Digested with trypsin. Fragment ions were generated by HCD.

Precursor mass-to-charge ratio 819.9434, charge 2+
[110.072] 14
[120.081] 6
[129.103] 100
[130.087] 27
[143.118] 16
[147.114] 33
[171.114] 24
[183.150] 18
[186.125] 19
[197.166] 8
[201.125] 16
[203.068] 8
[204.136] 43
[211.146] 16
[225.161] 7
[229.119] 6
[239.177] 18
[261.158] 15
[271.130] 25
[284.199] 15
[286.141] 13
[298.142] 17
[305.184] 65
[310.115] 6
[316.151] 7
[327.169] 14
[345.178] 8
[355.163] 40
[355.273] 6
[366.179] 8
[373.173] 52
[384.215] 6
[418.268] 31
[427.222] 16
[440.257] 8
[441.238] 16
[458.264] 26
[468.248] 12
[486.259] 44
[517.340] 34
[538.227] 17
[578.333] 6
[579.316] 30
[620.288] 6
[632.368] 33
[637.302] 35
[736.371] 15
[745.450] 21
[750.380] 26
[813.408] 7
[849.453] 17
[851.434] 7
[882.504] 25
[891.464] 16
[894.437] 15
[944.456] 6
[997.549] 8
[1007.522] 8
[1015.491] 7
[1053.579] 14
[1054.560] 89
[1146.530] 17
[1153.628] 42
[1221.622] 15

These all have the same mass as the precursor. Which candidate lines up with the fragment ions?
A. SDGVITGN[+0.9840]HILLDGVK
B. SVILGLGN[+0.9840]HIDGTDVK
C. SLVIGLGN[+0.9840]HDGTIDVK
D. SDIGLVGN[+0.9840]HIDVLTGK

Option: D; peptide: SDIGLVGN[+0.9840]HIDVLTGK. Matched fragment ions of the b and y series: 2 for A, 1 for B, 4 for C and 17 for D.

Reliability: 99%
Marked peaks: 110.07 imm. H; 129.10 y1-18; 130.09 y1-17; 143.12 IG-28 internal; 147.11 y1; 171.11 IG internal; 186.13 y2-18; 201.13 DI-28 internal; 203.07 b2; 204.14 y2; 229.12 DI internal; 284.20 IGL internal; 286.14 DIG internal; 298.14 b3-18; 305.18 y3; 310.12 GN[+0.9840]H internal; 316.15 b3; 345.18 a4; 355.16 b4-18; 366.18 N[+0.9840]HI internal; 373.17 b4; 418.27 y4; 458.26 a5; 468.25 b5-18; 486.26 b5; 517.34 y5; 632.37 y6; 745.45 y7; 882.50 y8; 894.44 b9; 1007.52 b10; 1054.56 y10; 1153.63 y11; 1221.62 b12